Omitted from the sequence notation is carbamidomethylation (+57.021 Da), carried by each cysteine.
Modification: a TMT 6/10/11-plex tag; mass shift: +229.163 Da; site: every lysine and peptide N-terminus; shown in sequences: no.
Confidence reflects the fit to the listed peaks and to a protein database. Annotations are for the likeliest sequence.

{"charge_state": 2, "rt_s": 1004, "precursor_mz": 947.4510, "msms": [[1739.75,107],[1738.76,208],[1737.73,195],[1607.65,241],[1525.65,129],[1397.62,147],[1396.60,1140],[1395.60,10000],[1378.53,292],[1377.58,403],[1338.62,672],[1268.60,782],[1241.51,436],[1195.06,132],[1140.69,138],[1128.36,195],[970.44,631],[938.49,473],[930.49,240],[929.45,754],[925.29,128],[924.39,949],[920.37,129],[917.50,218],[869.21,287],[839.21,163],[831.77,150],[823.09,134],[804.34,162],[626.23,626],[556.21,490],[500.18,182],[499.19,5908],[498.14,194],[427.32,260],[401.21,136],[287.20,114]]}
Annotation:
mz,ion
626.23,y6
924.39,y9 +P[+15.9949]GQ
1241.51,y12 +P[+15.9949]GF
1338.62,y13 +P
1395.60,y14 +G
1607.65,y16 +PD
499.19,b3 +GPD
556.21,b4 +G
970.44,b8
1268.60,b11 +P[+15.9949]GQ
1525.65,b14 +P[+15.9949]GS
1377.58,y14-18
938.49,prec-18^2
500.18,b3 iso1
925.29,y9 iso1
1396.60,y14 iso1
Assignment: GPDGPP[+15.9949]GFP[+15.9949]GQP[+15.9949]GSHGR (likely)
Measured neutral mass: 1892.887 Da

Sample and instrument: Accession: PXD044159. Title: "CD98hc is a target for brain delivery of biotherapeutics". In terms of species, the sample is from Homo sapiens. The digesting enzyme was trypsin. The instrument in this experiment was Orbitrap Fusion; ions were fragmented by CID. Fragment masses are of low resolution, good to about 0.5 m/z.